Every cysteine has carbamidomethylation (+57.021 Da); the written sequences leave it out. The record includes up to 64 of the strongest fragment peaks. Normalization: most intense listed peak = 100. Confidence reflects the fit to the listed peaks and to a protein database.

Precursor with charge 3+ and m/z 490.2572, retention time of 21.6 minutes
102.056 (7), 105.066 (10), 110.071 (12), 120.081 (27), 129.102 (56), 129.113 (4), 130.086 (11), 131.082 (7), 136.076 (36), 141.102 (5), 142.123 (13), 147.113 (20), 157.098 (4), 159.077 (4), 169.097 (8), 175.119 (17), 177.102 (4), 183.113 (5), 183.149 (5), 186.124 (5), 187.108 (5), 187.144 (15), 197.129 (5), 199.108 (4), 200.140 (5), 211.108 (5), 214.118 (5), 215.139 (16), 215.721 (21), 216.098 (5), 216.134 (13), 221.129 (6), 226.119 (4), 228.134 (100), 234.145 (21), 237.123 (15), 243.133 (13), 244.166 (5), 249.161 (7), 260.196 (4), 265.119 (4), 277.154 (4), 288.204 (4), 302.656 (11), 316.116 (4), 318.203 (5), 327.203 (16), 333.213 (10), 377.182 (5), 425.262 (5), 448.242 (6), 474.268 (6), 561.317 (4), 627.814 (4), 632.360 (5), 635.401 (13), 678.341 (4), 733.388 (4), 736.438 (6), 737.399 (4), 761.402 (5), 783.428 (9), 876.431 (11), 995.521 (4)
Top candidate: ITYSKDEALDVSK, probability 0.99
Modifications: none
Elemental formula: C64H105N15O24
Theoretical neutral mass: 1467.7457 Da
Matched intensity: 36%
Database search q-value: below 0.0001
Peak annotations:
mz,ion
147.113,y_1
234.145,y_2
333.213,y_3
448.242,y_4
632.360,y_6
761.402,y_7
876.431,y_8
627.814,y_11(2+)
678.341,y_12(2+)
215.139,b_2
129.102,y_1-H2O
130.086,y_1-NH3
216.134,y_2-H2O
197.129,b_2-H2O
187.144,a_2
316.116,int. DEA
102.056,immonium E
136.076,immonium Y

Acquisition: The specimen is from Echinococcus multilocularis. Sample conditions: material: metacestode vesicle tissue; method: nanoLC C18, Q Exactive, data-dependent label-free. Protease for the digest: trypsin. Dissociation method: HCD.